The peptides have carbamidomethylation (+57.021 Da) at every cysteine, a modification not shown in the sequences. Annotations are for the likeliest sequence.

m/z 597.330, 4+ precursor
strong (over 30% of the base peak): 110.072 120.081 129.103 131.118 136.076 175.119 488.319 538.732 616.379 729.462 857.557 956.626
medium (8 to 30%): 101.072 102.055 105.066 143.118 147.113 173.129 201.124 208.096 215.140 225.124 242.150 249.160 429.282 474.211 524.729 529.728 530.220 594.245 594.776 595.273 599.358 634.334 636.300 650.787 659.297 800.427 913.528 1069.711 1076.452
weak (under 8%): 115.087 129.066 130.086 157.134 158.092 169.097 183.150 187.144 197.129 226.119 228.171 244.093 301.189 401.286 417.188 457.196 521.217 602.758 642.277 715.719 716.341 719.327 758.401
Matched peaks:
101.072 → imm(Q)
102.055 → imm(E)
110.072 → imm(H)
120.081 → imm(F)
136.076 → imm(Y)
158.092 → y1-NH3
173.129 → int. SL-CO
175.119 → y1
201.124 → int. SL
225.124 → b2-NH3
228.171 → int. VK
242.150 → b2
244.093 → int. NE
401.286 → y3
429.282 → y7^2+
488.319 → y4
594.776 → b9^2+
599.358 → y5-NH3
616.379 → y5
650.787 → b10-NH3^2+
659.297 → b10^2+
715.719 → y17^3+
729.462 → y6
857.557 → y7
956.626 → y8
1069.711 → y9
Leading candidate: LQYFRDHNNEIVKIQSLLR
Assignment confidence: 99%
PTMs: none; Share of listed intensity explained: 53%; Backbone bonds with an ion: 10 of 18; Protein match: Ras GTPase-activating-like protein IQGAP2 (IQGAP2, Q13576); Protein positions: 744-762; Observed mass: 2385.291 Da; Order taken from the database: L1-Q2, Y3-N9

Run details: Taxon: Homo sapiens. The sample: material: peripheral blood mononuclear cells; treatment: inflammatory stimulation; extract: cytoplasmic protein fraction; method: Q Exactive, shotgun LC-MS/MS. Digested with trypsin. The data were collected using HCD fragmentation.